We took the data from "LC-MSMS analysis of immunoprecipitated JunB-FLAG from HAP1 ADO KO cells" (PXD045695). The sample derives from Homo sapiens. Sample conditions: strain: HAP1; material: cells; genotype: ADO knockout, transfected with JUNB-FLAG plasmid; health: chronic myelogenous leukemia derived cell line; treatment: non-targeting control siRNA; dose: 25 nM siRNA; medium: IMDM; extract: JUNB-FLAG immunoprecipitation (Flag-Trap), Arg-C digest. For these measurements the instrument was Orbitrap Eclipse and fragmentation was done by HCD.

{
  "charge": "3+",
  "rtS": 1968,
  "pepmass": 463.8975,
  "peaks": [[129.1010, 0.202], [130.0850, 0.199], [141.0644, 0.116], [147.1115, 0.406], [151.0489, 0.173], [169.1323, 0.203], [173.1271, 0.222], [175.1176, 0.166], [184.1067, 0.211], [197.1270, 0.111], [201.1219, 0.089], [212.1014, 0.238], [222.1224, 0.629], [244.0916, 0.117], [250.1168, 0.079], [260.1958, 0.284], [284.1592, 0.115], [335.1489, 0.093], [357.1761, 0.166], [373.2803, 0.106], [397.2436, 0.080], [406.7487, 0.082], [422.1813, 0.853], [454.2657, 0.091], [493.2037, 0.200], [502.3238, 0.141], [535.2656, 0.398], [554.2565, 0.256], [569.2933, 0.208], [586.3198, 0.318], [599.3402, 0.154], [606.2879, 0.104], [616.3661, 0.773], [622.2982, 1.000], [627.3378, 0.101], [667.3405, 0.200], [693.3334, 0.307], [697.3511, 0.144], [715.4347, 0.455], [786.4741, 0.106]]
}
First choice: QDGLSPKEISC[+57.0215]R - very likely, 90%
Chemical formula: C56H96N18O21S
Calculated monoisotopic mass: 1388.6718 Da
Precursor mass error: -0.8 ppm
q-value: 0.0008
Precursor neutral mass: 1388.671 Da
Ion assignments: y1 (175.1176) | y2 (335.1489) | y3 (422.1813) | y4 (535.2656) | b2 (244.0916)